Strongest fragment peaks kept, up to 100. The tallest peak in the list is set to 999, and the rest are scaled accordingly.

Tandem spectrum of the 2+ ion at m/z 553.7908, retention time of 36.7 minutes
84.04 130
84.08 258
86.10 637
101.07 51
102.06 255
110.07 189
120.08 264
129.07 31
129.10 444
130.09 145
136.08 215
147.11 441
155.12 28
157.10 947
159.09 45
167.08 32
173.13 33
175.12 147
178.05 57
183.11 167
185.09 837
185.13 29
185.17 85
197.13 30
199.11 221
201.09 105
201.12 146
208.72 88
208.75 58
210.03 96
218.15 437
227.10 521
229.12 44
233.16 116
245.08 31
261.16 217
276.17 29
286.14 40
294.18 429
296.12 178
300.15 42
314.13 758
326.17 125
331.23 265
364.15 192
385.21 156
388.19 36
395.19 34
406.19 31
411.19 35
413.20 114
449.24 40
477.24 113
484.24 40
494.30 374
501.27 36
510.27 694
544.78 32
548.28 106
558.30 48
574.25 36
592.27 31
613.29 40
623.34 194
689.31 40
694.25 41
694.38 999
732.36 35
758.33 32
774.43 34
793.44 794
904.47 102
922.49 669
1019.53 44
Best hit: SPEVAEYLAK
Assignment confidence: 0.99
Mods: none; Chemical formula: C50H79N11O17; Share of listed intensity explained: 81%; Bonds covered: 9 of 9; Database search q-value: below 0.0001; Protein match: Cysteine desulfurase (RAM_01225, A0A9R0NQH3); Location: 339-348; Neutral mass: 1105.567 Da
Peak labels: 84.04 = Imm-E-H2O, 84.08 = Imm-K-NH3, 86.10 = Imm-L/I, 102.06 = Imm-E, 129.10 = y1-H2O+, 130.09 = y1-NH3+, 136.08 = Imm-Y, 147.11 = y1+, 157.10 = a2+, 167.08 = b2-H2O+, 185.09 = b2+, 185.13 = internal LA, 199.11 = internal PE-CO, 201.09 = internal AE, 201.12 = y2-NH3+, 218.15 = y2+, 227.10 = internal PE, 229.12 = internal EV, 286.14 = a3+, 296.12 = b3-H2O+, 300.15 = internal EVA, 314.13 = b3+, 326.17 = internal PEV, 331.23 = y3+, 364.15 = internal AEY, 385.21 = a4+, 395.19 = b4-H2O+, 413.20 = b4+, 477.24 = internal AEYL, 484.24 = b5+, 494.30 = y4+, 501.27 = y9-H2O++, 510.27 = y9++, 544.78 = parent-H2O++, 613.29 = b6+, 623.34 = y5+, 689.31 = internal PEVAEY, 694.38 = y6+, 793.44 = y7+, 904.47 = y8-H2O+, 922.49 = y8+

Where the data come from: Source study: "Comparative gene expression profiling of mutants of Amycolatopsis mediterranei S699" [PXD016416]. The biological source of the sample is Amycolatopsis mediterranei S699. The sample: material: cells. enzyme=trypsin. Data acquired on Q Exactive.